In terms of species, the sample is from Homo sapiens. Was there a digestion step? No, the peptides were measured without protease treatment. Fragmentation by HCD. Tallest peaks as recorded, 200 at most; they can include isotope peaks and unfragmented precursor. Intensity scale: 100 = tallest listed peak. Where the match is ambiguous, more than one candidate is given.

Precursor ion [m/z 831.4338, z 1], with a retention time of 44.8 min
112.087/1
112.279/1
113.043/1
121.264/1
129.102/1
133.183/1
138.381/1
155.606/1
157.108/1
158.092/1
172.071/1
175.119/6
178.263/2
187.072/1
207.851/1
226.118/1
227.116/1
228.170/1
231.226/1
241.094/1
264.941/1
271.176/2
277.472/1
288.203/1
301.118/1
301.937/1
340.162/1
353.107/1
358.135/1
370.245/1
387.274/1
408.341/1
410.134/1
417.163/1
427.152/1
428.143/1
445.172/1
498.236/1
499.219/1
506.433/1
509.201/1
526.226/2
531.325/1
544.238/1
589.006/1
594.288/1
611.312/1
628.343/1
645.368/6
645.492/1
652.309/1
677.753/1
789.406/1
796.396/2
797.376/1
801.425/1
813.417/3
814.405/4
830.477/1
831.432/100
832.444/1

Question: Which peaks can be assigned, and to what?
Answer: [(112.09, "imm R-NH3"), (157.11, "y1-H2O"), (172.07, "internal-NG"), (175.12, "y1"), (187.07, "b2"), (288.20, "y2"), (301.12, "b3"), (358.14, "b4"), (387.27, "y3"), (427.15, "b5-H2O"), (428.14, "b5-NH3"), (445.17, "b5"), (526.23, "b6-H2O"), (531.33, "y5"), (544.24, "b6"), (628.34, "y6-NH3"), (645.37, "y6"), (813.42, "precursor-H2O"), (814.41, "precursor-NH3"), (831.43, "precursor")]

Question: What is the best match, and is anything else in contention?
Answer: GENGSVLR (secure, 99%)

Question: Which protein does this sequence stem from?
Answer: Inner centromere protein (INCENP, Q9NQS7), residues 115 to 122.

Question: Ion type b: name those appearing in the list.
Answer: b2, b3, b4, b5 and b6.